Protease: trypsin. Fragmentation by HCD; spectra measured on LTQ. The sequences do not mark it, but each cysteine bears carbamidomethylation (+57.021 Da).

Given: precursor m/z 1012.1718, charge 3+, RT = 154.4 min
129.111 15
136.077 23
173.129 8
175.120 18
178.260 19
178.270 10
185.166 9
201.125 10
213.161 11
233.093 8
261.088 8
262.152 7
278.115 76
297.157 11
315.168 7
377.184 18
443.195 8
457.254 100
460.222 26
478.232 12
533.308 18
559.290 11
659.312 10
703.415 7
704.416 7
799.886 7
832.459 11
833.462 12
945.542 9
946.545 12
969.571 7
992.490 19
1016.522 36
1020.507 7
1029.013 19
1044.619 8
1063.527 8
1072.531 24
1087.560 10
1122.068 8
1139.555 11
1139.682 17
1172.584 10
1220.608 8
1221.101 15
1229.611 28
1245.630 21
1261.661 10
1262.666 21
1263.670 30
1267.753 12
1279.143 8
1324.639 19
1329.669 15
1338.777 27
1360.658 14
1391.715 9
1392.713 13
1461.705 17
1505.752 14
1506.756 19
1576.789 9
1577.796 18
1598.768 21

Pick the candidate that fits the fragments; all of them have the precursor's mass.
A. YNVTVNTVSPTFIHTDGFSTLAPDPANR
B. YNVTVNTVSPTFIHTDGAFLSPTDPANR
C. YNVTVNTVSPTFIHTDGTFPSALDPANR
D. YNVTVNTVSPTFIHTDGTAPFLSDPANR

Best fit: D

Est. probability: 0.99
Peaks accounted for: 136.077 -> imm(Y), 173.129 -> internal VT-CO, 175.120 -> y1, 201.125 -> internal VT, 261.088 -> b2-NH3, 278.115 -> b2, 297.157 -> internal NVT-H2O, 315.168 -> internal NVT, 377.184 -> b3, 457.254 -> y4, 460.222 -> b4-H2O, 478.232 -> b4, 559.290 -> b5-H2O, 659.312 -> y6, 799.886 -> y15 2+, 1016.522 -> y9, 1020.507 -> y19-NH3 2+, 1029.013 -> y19 2+, 1063.527 -> y20-H2O 2+, 1072.531 -> y20 2+, 1087.560 -> y10, 1122.068 -> y21 2+, 1172.584 -> y22 2+, 1220.608 -> y23-H2O 2+, 1221.101 -> y23-NH3 2+, 1229.611 -> y23 2+, 1245.630 -> y12, 1279.143 -> y24 2+, 1329.669 -> y25 2+, 1360.658 -> y13, 1461.705 -> y14, 1598.768 -> y15
Looks chimeric with: FGLQANEGCVIEAVGTISR (2+), giving 262.152 -> y2, 533.308 -> y5, 703.415 -> y7, 832.459 -> y8, 945.542 -> y9, 1261.661 -> y12